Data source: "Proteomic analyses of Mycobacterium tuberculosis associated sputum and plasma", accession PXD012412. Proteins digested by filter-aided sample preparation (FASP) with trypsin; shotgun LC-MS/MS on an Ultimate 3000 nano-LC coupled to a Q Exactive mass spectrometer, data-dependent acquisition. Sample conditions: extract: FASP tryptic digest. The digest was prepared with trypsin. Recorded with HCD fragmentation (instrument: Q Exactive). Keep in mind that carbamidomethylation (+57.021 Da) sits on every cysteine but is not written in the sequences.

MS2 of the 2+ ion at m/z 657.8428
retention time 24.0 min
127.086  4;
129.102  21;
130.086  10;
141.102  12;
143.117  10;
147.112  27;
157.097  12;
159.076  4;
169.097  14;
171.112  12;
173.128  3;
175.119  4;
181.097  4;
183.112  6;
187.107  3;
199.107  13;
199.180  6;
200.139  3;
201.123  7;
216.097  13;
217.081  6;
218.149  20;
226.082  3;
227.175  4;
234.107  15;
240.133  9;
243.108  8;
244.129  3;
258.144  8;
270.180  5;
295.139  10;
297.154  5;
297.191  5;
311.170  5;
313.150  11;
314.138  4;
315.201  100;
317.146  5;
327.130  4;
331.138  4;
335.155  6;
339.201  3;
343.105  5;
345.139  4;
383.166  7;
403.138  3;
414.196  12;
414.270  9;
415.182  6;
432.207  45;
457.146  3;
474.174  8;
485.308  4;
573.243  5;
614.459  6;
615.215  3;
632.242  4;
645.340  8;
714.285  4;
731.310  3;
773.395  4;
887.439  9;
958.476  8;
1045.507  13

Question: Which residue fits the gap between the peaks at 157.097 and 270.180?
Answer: The step is 113.083; leucine or isoleucine (L/I) has residue mass 113.084 and matches it.

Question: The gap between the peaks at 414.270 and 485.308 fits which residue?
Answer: A gap of 71.038 fits alanine (A), residue mass 71.037.

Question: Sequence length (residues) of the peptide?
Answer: The peptide is 13 residues long.

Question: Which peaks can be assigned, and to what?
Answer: y_3 315.20, y_1 147.11, a_2 129.10, y_2 218.15, internal PA 169.10, y_10 1045.51, internal GL 171.11, internal PA-28 141.10, b_2 157.10, y_1-17 130.09, internal GL-28 143.12, y_8 887.44, internal GLS-18 240.13, y_4 414.27, y_6 645.34, internal GLS 258.14, internal NQ 243.11, internal ANQC 474.17, y_9 958.48, y_2-17 201.12, y_3-18 297.19, b_3 270.18, y_5 485.31, internal SA 159.08, y_7 773.40, b_4-18 339.20, y_2-18 200.14, internal NQC 403.14

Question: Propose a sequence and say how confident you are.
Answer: VGLSANQCAVPAK (prob. 0.99)

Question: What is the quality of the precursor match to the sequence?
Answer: Expected m/z 657.8454; deviation -3.9 ppm.

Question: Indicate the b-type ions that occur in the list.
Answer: b2 and b3.